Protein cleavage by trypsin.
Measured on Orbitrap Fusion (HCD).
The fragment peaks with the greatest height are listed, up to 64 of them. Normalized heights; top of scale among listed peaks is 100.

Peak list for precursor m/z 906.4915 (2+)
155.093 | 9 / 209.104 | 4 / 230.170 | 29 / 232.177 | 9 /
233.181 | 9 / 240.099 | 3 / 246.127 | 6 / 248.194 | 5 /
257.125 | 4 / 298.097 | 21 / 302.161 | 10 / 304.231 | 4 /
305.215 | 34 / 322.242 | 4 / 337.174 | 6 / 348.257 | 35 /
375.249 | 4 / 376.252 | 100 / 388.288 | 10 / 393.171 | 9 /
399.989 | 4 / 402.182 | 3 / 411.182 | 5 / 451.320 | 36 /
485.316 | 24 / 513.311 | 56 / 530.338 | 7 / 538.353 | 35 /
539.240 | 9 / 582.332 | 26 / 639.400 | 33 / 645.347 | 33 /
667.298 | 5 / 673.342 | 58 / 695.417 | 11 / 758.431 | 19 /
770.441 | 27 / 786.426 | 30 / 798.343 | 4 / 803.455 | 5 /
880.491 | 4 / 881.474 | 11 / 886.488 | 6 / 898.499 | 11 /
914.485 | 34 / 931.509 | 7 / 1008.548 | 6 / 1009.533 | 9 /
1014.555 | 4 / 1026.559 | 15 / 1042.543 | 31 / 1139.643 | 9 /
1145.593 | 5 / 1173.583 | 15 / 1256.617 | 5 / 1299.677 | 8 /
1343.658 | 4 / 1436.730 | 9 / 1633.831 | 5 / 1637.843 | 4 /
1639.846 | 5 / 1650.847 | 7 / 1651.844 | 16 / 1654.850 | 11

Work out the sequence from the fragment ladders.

From precursor m/z 906.4915 and charge 2+, the neutral mass comes to 1810.968 Da.

y series, C-terminal end first, starting from the mass of water plus a proton (19.018):
y1 451.320: +432.302 = K(+304.21)
y2 538.353: +87.033 = S
y3 639.400: +101.047 = T
y4 770.441: +131.041 = M
y5 898.499: +128.058 = Q
y6 1026.559: +128.060 = Q
y7 1139.643: +113.084 = L/I
y8 1299.677: +160.034 = C(+57.02)
y9 1436.730: +137.053 = H
From the last y ion to the whole peptide (MH+): 375.25 = A with the terminal +304.21

b-ion ladder, read starting at the N-terminus, from a single proton (1.007):
b1 376.252: +375.245 = A with the terminal +304.21
b2 513.311: +137.059 = H
b3 673.342: +160.031 = C(+57.02)
b4 786.426: +113.084 = L/I
b5 914.485: +128.059 = Q
b6 1042.543: +128.058 = Q
b7 1173.583: +131.040 = M
Remaining mass between the last b ion and MH+ - H2O: 620.38 = a stretch of undetermined residues

Peptide: (tmtpro)-AHC(cam)IQQMTSK(tmtpro) | calculated mass: 1810.968 Da. The ladders do not distinguish L from I.

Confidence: confident, 99%
Interpreted peaks: y1 = 451.320, y2 = 538.353, y3 = 639.400, y4 = 770.441, y5 = 898.499, y6 = 1026.559, y7 = 1139.643, y8 = 1299.677, y9 = 1436.730, b1 = 376.252, b2 = 513.311, b3 = 673.342, b4 = 786.426, b5 = 914.485, b6 = 1042.543, b7 = 1173.583, y5-H2O = 880.491, y5-NH3 = 881.474, y6-H2O = 1008.548, y6-NH3 = 1009.533, b8-H2O = 1256.617, b9-H2O = 1343.658, a1 = 348.257, a2 = 485.316, a3 = 645.347, a4 = 758.431, a5 = 886.488, a6 = 1014.555, a7 = 1145.593, internal-QQ = 257.125, internal-HC(cam) = 298.097, internal-C(cam)IQ = 402.182, internal-HC(cam)I = 411.182, internal-HC(cam)IQ = 539.240, whole tag = 305.215